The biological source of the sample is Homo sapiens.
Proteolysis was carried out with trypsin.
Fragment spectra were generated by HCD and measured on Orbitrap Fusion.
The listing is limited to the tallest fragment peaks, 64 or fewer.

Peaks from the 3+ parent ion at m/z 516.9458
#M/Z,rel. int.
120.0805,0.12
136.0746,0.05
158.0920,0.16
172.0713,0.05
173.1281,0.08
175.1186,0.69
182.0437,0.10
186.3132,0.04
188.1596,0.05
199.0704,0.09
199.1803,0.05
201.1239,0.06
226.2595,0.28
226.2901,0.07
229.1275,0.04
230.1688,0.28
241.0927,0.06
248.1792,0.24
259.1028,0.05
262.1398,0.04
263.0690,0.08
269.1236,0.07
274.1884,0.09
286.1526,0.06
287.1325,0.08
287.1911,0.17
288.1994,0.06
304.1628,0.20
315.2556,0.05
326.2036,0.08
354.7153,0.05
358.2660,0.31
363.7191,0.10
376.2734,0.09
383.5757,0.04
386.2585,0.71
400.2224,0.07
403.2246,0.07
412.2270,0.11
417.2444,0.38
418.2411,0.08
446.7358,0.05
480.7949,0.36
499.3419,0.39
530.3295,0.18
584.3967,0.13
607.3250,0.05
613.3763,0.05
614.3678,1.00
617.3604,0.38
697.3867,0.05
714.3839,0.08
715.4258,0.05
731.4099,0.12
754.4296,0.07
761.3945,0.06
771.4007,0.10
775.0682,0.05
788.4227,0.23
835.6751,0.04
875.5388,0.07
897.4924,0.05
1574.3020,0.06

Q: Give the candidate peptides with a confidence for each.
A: (tmt)-GVIDM(ox)GNSLIER [very high, 99%]

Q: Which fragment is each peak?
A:
y1-NH3	158.0920
internal GN	172.0713
internal SL-CO	173.1281
y1	175.1186
internal SL	201.1239
intact tag	230.1688
internal GNS-H2O	241.0927
internal GNS	259.1028
internal DM(ox)	263.0690
y2-H2O	286.1526
y2-NH3	287.1325
b1	287.1911
y2	304.1628
a2	358.2660
b2	386.2585
y3-NH3	400.2224
y3	417.2444
b3	499.3419
y4	530.3295
b4	614.3678
y5	617.3604
y6-NH3	714.3839
y6	731.4099
b6-CH4SO	754.4296
y7-NH3	771.4007
y7	788.4227

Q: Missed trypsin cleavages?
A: No missed sites.

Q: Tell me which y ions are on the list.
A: y1, y2, y3, y4, y5, y6 and y7.

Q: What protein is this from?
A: Spectrin alpha chain, non-erythrocytic 1 (SPTAN1, Q13813), residues 1608 to 1619.